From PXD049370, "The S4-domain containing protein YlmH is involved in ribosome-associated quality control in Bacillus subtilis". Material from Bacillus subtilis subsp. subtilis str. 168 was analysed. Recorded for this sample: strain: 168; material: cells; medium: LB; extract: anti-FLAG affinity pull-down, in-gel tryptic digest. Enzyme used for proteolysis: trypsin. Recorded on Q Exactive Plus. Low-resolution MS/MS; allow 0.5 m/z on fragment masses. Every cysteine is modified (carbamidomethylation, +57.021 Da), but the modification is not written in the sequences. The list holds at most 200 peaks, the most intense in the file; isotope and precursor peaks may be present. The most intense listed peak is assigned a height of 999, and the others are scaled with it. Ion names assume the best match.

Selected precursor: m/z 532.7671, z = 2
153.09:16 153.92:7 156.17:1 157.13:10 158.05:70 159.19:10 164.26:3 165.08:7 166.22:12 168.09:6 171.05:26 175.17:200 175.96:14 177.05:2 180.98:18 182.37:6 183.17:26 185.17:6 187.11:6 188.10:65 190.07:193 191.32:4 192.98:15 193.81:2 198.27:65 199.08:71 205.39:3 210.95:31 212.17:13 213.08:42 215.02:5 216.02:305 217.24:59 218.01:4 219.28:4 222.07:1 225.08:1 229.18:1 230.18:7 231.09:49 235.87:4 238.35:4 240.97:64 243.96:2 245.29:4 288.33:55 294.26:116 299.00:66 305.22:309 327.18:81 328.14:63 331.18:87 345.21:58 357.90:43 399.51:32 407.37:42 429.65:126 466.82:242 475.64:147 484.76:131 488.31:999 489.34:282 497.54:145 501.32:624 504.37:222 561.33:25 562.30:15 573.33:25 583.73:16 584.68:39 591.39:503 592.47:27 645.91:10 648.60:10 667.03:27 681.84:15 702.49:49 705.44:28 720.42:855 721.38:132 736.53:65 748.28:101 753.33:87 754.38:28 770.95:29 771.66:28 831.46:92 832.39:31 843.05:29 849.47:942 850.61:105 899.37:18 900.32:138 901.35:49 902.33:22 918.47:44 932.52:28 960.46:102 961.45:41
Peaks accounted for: [(294.26, "y2"), (407.37, "y3"), (504.37, "y4"), (591.39, "y5"), (720.42, "y6"), (849.47, "y7"), (475.64, "y8^2+"), (216.02, "b2"), (345.21, "b3"), (561.33, "b5"), (918.47, "b8"), (573.33, "y5-H2O"), (702.49, "y6-H2O"), (831.46, "y7-H2O"), (932.52, "y8-H2O"), (466.82, "y8-H2O^2+"), (198.27, "b2-H2O"), (199.08, "b2-NH3"), (327.18, "b3-H2O"), (753.33, "b7-H2O"), (188.10, "a2"), (592.47, "y5 13C"), (721.38, "y6 13C"), (850.61, "y7 13C")]
Assignment: NTEESPIFK
Chance of being right: 99%
Mass error: +1.0 ppm; Intensity explained: 48%; From protein: Replication initiation factor RepA (repA, Q84BM6); Residues: 152-160; Species: Bacillus subtilis; Precursor neutral mass: 1063.520 Da; Termini: one end was not made by the enzyme; Stretches of unproven order: none